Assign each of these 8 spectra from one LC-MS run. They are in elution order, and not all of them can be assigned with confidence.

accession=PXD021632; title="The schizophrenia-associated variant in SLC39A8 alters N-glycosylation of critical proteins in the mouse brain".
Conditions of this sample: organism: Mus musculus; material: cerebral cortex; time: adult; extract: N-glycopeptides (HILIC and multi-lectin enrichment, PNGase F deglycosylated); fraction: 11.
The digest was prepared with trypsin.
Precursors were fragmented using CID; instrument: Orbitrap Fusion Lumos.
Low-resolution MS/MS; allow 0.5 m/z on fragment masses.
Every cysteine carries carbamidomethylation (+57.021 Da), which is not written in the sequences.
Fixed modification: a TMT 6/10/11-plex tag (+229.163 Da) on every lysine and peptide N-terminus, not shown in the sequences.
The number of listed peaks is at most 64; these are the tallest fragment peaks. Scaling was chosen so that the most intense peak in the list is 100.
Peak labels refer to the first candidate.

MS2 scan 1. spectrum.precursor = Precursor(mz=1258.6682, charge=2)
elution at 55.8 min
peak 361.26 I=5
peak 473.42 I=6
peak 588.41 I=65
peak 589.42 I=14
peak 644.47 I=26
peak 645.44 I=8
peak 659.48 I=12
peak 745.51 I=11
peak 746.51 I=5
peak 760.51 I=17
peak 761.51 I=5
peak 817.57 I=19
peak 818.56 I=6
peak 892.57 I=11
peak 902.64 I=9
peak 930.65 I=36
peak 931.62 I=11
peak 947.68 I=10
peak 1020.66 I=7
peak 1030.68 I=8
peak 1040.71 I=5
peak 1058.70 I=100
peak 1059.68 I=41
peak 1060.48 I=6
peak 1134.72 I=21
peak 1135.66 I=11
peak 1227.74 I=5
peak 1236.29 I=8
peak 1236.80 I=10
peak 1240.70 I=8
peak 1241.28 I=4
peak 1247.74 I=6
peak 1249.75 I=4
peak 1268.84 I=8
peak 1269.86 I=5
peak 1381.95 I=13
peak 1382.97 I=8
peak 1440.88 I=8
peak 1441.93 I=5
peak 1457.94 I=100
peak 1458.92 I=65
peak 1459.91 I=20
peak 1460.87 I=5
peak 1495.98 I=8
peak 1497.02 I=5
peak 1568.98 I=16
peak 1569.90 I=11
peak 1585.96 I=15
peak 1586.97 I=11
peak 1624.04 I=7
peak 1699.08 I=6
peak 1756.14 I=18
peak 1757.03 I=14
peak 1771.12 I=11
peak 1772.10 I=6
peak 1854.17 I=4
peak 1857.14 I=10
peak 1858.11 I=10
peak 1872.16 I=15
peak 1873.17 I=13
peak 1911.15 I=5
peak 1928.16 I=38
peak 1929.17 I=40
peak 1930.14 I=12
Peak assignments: 361.26 = y3, 644.47 = y6, 745.51 = y7, 892.57 = y8, 1020.66 = y9, 1134.72 = y10, 1247.74 = y11, 1457.94 = y13, 1585.96 = y14, 1699.08 = y15, 1756.14 = y16, 1857.14 = y17, 1928.16 = y18, 473.42 = b3, 588.41 = b4, 659.48 = b5, 760.51 = b6, 817.57 = b7, 930.65 = b8, 1058.70 = b9, 1268.84 = b11, 1381.95 = b12, 1495.98 = b13, 1624.04 = b14, 1771.12 = b15, 1872.16 = b16, 1440.88 = y13-17, 1568.98 = y14-17, 1911.15 = y18-17, 1040.71 = b9-18, 1854.17 = b16-18, 902.64 = a8, 1030.68 = a9, 589.42 = b4+i, 645.44 = y6+i, 746.51 = y7+i, 761.51 = b6+i, 818.56 = b7+i, 931.62 = b8+i, 1059.68 = b9+i, 1135.66 = y10+i, 1269.86 = b11+i, 1382.97 = b12+i, 1441.93 = y13-17+i, 1458.92 = y13+i, 1497.02 = b13+i, 1569.90 = y14-17+i, 1586.97 = y14+i, 1757.03 = y16+i, 1772.10 = b15+i, 1858.11 = y17+i, 1873.17 = b16+i, 1929.17 = y18+i
Putative IDs:
1. TAADATGLQPILNQFTPAN[Deamidated]VSR isolated at M+1: 0.90
PTMs: deamidation on N19

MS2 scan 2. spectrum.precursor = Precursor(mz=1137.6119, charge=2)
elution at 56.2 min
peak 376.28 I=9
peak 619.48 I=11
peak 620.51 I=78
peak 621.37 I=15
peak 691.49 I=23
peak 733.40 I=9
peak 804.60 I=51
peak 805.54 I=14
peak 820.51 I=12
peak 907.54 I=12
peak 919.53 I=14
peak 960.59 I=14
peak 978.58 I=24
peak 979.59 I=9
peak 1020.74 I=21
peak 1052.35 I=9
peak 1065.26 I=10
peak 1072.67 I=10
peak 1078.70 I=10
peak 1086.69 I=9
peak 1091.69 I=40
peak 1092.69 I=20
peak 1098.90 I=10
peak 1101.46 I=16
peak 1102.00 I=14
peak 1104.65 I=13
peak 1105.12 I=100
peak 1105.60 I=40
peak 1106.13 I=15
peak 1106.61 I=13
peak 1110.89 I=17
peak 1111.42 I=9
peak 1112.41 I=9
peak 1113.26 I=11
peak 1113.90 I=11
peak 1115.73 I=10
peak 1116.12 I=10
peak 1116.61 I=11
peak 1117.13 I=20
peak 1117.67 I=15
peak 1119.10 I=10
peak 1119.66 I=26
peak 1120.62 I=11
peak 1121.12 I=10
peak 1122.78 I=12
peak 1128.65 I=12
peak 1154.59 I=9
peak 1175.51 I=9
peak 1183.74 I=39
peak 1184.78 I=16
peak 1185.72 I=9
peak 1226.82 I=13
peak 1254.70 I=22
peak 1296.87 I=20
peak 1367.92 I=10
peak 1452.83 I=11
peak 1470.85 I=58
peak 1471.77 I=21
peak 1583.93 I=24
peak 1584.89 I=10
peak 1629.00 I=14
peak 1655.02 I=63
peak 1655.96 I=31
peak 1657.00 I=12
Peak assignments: 376.28 = y1, 620.51 = y3, 691.49 = y4, 804.60 = y5, 919.53 = y6, 1020.74 = y7, 1183.74 = y8, 1296.87 = y9, 1367.92 = y10, 1629.00 = y13, 733.40 = b5, 820.51 = b6, 907.54 = b7, 978.58 = b8, 1091.69 = b9, 1254.70 = b10, 1470.85 = b12, 1583.93 = b13, 1655.02 = b14, 960.59 = b8-18, 1452.83 = b12-18, 1128.65 = parent-18^2, 621.37 = y3+i, 805.54 = y5+i, 979.59 = b8+i, 1092.69 = b9+i, 1184.78 = y8+i, 1471.77 = b12+i, 1584.89 = b13+i, 1655.96 = b14+i
Putative IDs:
1. N[Deamidated]TSLSSSAIYTDLAPFK: 0.95
PTMs: deamidation on N1

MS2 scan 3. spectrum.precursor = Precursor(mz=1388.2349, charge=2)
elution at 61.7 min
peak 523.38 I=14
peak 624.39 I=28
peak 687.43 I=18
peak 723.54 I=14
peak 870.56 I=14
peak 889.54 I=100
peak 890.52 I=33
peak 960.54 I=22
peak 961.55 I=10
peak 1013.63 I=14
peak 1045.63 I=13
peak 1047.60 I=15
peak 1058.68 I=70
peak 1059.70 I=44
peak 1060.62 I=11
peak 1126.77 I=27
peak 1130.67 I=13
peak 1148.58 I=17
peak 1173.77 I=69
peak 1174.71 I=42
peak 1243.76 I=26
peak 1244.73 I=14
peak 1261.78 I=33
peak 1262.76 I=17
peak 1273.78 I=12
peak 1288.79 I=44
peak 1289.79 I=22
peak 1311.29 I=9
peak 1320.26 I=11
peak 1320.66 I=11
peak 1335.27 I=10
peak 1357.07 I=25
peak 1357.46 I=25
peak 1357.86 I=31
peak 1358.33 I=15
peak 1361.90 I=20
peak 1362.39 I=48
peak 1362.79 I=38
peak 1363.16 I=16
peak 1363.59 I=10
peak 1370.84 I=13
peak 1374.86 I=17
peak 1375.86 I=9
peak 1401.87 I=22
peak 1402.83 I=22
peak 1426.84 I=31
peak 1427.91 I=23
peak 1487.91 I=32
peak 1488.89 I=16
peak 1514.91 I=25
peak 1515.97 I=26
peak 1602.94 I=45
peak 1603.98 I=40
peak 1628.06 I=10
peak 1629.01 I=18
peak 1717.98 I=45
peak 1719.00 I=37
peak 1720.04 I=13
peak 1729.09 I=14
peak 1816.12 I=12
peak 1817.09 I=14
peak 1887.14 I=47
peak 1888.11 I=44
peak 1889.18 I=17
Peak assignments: 523.38 = y2, 624.39 = y3, 723.54 = y4, 870.56 = y5, 1058.68 = y7, 1173.77 = y8, 1288.79 = y9, 1401.87 = y10, 1514.91 = y11, 1628.06 = y12, 1729.09 = y13, 1816.12 = y14, 1887.14 = y15, 687.43 = b4, 889.54 = b6, 960.54 = b7, 1047.60 = b8, 1148.58 = b9, 1261.78 = b10, 1374.86 = b11, 1487.91 = b12, 1602.94 = b13, 1717.98 = b14, 1130.67 = b9-18, 1243.76 = b10-18, 890.52 = b6+i, 961.55 = b7+i, 1059.70 = y7+i, 1174.71 = y8+i, 1262.76 = b10+i, 1289.79 = y9+i, 1375.86 = b11+i, 1402.83 = y10+i, 1488.89 = b12+i, 1515.97 = y11+i, 1603.98 = b13+i, 1719.00 = b14+i, 1817.09 = y14+i, 1888.11 = y15+i
Putative IDs:
1. LNTESN[Deamidated]ASTLLLDN[Deamidated]STFVTFK: 0.95
PTMs: deamidation on N6 and deamidation on N14

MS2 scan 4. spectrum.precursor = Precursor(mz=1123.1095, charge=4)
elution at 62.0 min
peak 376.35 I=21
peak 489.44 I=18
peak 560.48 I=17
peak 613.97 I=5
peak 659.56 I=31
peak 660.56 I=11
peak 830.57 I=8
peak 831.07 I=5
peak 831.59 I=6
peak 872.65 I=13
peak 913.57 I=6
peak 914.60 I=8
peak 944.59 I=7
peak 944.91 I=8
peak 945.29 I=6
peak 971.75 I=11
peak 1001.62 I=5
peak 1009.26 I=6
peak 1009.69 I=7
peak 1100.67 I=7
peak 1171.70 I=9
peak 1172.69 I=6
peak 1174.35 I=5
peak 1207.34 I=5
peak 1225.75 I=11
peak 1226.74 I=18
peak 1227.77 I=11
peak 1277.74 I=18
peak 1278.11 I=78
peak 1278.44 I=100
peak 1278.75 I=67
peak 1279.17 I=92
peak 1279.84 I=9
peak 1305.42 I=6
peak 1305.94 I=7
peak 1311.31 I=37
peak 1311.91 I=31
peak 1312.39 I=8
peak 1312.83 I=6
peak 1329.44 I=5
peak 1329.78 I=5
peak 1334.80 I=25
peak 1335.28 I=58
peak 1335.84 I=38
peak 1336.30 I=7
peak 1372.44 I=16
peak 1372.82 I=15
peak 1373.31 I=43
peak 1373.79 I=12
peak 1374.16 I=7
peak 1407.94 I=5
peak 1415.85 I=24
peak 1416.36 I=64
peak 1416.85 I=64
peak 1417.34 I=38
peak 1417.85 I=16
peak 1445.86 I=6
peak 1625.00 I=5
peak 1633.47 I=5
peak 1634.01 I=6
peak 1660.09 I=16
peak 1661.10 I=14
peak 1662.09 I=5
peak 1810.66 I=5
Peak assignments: 376.35 = y1, 489.44 = y2, 560.48 = y3, 659.56 = y4, 872.65 = y6, 971.75 = y7, 1660.09 = y13, 830.57 = y13^2, 1009.26 = y14^2, 914.60 = b7, 1226.74 = b10, 613.97 = b10^2, 1625.00 = b14, 1415.85 = b23^2, 1171.70 = b21-18^2, 660.56 = y4+i, 1227.77 = b10+i, 1661.10 = y13+i
Putative IDs:
1. N[Deamidated]NEGGVIAQLPSDVTSFNQTGLKPGEEYIVNVVALK: 0.45
2. NN[Deamidated]EGGVIAQLPSDVTSFNQTGLKPGEEYIVNVVALK: 0.25
3. NNEGGVIAQ[Deamidated]LPSDVTSFNQTGLKPGEEYIVNVVALK: 0.10
4. NNEGGVIAQLPSDVTSFN[Deamidated]QTGLKPGEEYIVNVVALK: 0.05

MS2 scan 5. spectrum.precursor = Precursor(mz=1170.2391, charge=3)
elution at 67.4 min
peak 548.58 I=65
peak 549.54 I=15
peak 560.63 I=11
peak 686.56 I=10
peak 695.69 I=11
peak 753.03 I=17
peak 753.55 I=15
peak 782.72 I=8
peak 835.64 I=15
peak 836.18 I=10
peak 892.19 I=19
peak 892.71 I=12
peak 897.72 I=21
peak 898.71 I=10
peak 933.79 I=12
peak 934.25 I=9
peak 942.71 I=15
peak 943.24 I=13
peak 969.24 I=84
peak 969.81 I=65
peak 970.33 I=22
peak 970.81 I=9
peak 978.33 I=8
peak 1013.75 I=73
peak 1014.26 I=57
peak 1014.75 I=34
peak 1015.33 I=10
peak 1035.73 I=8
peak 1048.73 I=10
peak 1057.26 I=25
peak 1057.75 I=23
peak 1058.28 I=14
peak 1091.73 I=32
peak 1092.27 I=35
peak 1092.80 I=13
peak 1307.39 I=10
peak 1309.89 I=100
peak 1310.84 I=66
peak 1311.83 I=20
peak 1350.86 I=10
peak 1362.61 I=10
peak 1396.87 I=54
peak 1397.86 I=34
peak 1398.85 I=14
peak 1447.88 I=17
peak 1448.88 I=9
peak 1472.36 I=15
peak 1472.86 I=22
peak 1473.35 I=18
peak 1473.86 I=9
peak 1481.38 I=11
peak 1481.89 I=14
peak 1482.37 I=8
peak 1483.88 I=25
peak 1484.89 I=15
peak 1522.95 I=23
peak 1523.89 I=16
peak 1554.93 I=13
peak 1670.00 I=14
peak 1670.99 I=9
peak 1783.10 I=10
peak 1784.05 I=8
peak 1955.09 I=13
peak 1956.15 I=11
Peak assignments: 548.58 = y4, 695.69 = y5, 782.72 = y6, 897.72 = y7, 1309.89 = y11, 1396.87 = y12, 1483.88 = y13, 1554.93 = y14, 1035.73 = b7, 1350.86 = b10, 1522.95 = b12, 1670.00 = b13, 835.64 = b13^2, 1783.10 = b14, 892.19 = b14^2, 942.71 = b15^2, 1955.09 = b16, 978.33 = b16^2, 1013.75 = b17^2, 1057.26 = b18^2, 1481.38 = b26^2, 933.79 = b15-18^2, 969.24 = b16-18^2, 1091.73 = b19-18^2, 1472.36 = b26-18^2, 549.54 = y4+i, 898.71 = y7+i, 1310.84 = y11+i, 1397.86 = y12+i, 1484.89 = y13+i, 1523.89 = b12+i, 1670.99 = b13+i, 1784.05 = b14+i, 1956.15 = b16+i
Putative IDs:
1. LPEN[Deamidated]TSYSDLTAFLTAASSPSEVDSFPYLR: 0.80

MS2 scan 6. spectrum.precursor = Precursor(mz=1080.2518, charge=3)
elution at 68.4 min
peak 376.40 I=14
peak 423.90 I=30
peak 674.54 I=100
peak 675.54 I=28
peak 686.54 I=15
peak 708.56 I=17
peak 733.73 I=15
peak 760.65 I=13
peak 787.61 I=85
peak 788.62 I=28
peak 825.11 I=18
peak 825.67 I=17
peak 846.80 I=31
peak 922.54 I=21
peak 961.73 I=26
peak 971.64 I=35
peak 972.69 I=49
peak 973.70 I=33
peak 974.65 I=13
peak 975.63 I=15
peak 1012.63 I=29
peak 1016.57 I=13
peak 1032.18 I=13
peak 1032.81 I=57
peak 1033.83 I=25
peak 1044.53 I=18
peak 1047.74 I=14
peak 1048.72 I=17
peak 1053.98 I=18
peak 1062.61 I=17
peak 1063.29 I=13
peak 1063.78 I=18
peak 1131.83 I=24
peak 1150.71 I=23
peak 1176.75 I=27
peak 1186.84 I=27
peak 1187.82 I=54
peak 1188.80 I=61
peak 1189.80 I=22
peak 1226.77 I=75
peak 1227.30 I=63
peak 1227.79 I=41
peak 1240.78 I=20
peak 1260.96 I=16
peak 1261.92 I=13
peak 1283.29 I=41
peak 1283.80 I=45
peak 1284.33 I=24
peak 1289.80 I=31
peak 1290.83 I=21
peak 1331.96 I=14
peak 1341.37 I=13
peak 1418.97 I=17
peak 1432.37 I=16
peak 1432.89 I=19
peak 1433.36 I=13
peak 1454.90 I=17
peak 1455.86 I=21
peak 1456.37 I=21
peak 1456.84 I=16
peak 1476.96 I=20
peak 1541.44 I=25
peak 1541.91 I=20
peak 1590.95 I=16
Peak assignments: 376.40 = y1, 733.73 = y2, 846.80 = y3, 423.90 = y3^2, 961.73 = y4, 1032.81 = y5, 1131.83 = y6, 1260.96 = y7, 1331.96 = y8, 1418.97 = y9, 760.65 = y10^2, 825.11 = y11^2, 975.63 = y13^2, 1032.18 = y14^2, 1226.77 = y17^2, 1283.29 = y18^2, 1455.86 = y21^2, 674.54 = b4, 787.61 = b5, 1047.74 = b7, 1176.75 = b8, 1289.80 = b9, 1590.95 = b11, 1432.37 = b21^2, 675.54 = b4+i, 788.62 = b5+i, 1033.83 = y5+i, 1261.92 = y7+i, 1290.83 = b9+i
Putative IDs:
1. VVMDIPYELWN[Deamidated]ETSAEVADLKK: 0.95
PTMs: deamidation on N11

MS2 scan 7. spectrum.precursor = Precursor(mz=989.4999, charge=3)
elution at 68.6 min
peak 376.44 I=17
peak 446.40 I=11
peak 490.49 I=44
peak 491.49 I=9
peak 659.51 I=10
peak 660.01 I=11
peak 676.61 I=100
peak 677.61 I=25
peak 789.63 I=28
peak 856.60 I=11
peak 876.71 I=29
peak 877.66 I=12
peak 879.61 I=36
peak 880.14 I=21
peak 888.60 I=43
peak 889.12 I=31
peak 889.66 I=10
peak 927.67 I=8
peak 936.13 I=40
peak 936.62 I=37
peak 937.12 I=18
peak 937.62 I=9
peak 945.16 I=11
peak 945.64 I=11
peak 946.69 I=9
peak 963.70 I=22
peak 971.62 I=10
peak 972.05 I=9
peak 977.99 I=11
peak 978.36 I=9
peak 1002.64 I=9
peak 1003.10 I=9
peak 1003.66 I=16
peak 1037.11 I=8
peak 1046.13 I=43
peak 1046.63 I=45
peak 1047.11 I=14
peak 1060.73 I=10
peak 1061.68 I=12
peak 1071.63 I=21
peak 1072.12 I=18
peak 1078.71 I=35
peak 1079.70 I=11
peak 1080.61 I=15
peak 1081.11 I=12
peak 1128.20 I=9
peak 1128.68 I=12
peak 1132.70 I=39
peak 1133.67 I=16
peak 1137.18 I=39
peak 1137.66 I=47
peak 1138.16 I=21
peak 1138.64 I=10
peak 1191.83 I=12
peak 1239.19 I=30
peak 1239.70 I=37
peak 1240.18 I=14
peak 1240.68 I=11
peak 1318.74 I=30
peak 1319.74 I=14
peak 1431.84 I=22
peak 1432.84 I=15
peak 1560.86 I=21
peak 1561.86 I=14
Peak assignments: 376.44 = y1, 490.49 = y2, 676.61 = y3, 789.63 = y4, 876.71 = y5, 963.70 = y6, 1078.71 = y7, 1191.83 = y8, 446.40 = b2, 856.60 = b6, 1003.66 = b7, 1132.70 = b8, 1431.84 = b10, 1560.86 = b11, 888.60 = b13^2, 945.16 = b14^2, 1002.64 = b15^2, 1046.13 = b16^2, 1239.19 = b19^2, 659.51 = y3-17, 1060.73 = y7-18, 1061.68 = y7-17, 879.61 = b13-18^2, 936.13 = b14-18^2, 1037.11 = b16-18^2, 1080.61 = b17-18^2, 1137.18 = b18-18^2, 1318.74 = b9 or y20^2, 491.49 = y2+i, 677.61 = y3+i, 877.66 = y5+i, 1079.70 = y7+i, 1133.67 = b8+i, 1432.84 = b10+i, 1561.86 = b11+i
Putative IDs:
1. TDPANQFEWLENTLN[Deamidated]SSLWNK: 0.98
PTMs: deamidation on N15

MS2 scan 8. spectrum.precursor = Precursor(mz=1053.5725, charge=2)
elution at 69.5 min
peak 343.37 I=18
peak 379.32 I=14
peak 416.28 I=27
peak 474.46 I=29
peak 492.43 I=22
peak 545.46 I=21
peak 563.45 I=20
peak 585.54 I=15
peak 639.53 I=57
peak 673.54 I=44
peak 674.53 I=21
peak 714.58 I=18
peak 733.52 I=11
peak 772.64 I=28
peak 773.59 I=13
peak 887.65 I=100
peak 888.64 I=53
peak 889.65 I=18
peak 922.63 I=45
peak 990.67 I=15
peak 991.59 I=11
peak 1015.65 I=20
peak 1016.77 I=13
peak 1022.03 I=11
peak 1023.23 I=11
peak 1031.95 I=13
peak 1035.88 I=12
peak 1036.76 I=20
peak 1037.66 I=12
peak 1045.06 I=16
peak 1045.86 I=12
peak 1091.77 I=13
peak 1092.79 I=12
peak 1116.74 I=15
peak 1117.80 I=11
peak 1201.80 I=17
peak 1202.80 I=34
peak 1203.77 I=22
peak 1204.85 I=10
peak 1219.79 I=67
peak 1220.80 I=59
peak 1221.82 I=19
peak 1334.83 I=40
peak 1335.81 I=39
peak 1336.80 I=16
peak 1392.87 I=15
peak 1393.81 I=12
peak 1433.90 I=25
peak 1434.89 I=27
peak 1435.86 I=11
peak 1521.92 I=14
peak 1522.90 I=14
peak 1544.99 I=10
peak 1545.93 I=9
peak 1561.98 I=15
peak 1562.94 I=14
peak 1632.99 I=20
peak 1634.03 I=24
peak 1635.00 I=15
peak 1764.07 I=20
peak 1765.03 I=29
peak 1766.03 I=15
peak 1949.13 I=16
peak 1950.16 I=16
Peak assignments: 585.54 = y5, 714.58 = y6, 990.67 = y8, 1091.77 = y9, 1219.79 = y10, 1334.83 = y11, 1433.90 = y12, 1561.98 = y13, 1632.99 = y14, 1764.07 = y15, 343.37 = b1, 474.46 = b2, 545.46 = b3, 673.54 = b4, 772.64 = b5, 887.65 = b6, 1015.65 = b7, 1116.74 = b8, 1392.87 = b10, 1521.92 = b11, 1635.00 = b12, 1201.80 = y10-18, 1202.80 = y10-17, 1544.99 = y13-17, 674.53 = b4+i, 773.59 = b5+i, 888.64 = b6+i, 991.59 = y8+i, 1016.77 = b7+i, 1117.80 = b8+i, 1203.77 = y10-17+i, 1220.80 = y10+i, 1335.81 = y11+i, 1393.81 = b10+i, 1434.89 = y12+i, 1522.90 = b11+i, 1545.93 = y13-17+i, 1562.94 = y13+i, 1634.03 = y14+i
Putative IDs:
1. LMAQVN[Deamidated]QTFEELALLR: 0.99
PTMs: deamidation on N6